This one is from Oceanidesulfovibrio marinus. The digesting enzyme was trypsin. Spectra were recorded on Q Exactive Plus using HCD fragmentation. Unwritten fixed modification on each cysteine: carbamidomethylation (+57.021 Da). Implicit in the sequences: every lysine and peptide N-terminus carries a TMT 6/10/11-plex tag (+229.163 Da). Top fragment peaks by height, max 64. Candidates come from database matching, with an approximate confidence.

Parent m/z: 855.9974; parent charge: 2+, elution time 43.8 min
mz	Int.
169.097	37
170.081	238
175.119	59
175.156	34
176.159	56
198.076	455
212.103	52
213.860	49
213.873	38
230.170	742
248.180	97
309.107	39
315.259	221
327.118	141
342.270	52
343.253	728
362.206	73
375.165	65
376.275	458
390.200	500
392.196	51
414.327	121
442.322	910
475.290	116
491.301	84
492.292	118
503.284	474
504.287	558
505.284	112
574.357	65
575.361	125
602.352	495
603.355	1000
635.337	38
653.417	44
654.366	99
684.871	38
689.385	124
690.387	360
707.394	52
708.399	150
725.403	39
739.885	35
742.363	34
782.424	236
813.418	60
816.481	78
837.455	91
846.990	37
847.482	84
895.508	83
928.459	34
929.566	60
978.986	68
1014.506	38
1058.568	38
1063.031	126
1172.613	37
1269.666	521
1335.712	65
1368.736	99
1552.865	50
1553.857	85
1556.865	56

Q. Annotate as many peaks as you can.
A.
y1 +K	376.275
y2 +D	491.301
y3 +Y	654.366
y4 +A	725.403
y5 +G	782.424
y6 +I	895.508
y7 +Y	1058.568
y8 +N	1172.613
y9 +P	1269.666
y9++	635.337
y10 +V	1368.736
y10++	684.871
b1 +I	343.253
b2 +V	442.322
b4 +PN	653.417
b5 +Y	816.481
b6 +I	929.566
b10	1335.712
y4-H2O	707.394
a1	315.259
a2	414.327
precursor-H2O++	846.990
precursor-NH3++	847.482
PNY internal	375.165
tag ion	230.170

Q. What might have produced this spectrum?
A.
* IVPNYIGAYDK [0.99]

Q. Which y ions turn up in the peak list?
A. y1, y2, y3, y4, y5, y6, y7, y8, y9 and y10.